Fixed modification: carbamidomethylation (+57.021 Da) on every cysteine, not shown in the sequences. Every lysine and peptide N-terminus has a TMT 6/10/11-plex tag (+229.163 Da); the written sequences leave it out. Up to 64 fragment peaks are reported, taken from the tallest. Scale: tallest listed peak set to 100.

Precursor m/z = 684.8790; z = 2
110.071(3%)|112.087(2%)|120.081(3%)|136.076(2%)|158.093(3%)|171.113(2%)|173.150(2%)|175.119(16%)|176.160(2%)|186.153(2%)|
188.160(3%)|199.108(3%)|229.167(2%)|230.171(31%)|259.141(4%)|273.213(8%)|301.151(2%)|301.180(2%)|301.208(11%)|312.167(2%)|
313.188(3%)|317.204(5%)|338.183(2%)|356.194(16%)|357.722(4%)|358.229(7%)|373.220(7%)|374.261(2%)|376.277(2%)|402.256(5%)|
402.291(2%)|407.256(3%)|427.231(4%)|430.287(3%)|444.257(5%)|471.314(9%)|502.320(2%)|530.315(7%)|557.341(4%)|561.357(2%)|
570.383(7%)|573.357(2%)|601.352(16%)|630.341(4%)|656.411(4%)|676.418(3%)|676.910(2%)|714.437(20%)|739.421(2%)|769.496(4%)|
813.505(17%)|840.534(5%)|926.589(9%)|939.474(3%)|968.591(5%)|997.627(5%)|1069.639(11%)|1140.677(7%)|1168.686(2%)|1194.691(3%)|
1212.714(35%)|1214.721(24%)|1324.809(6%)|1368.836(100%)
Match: SLPPDMVAGPR, probability 90%
Monoisotopic mass: 1367.7434 Da
Bonds covered: 4 of 10
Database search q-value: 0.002
Source protein: Tyrosine-protein phosphatase non-receptor type 23 (PTPN23, Q9H3S7)
Protein positions: 747-757
Protein's organism: Homo sapiens
Fragment annotation: y1 175.119, y6 630.341, y9 939.474, b1 317.204, b2 430.287, b5 739.421, y1-NH3 158.093, y3-NH3 312.167, a2 402.291, imm R-NH3 112.087, cleaved tag 230.171

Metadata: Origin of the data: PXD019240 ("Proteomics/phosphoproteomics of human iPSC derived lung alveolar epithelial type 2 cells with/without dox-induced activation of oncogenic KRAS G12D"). Taxonomy: Homo sapiens. Recorded for this sample: strain: iPSC line with NKX2-1 GFP and SFTPC tdTomato reporters; material: iPSC-derived alveolar epithelial type 2 cells; genotype: doxycycline-inducible KRAS G12D in AAVS1; extract: whole proteome; tmt mix: doxycycline vs vehicle. Cleavage enzyme: trypsin. Instrument = Q Exactive HF-X. Fragment peaks have been charge-reduced to 1+ wherever their charge could be determined.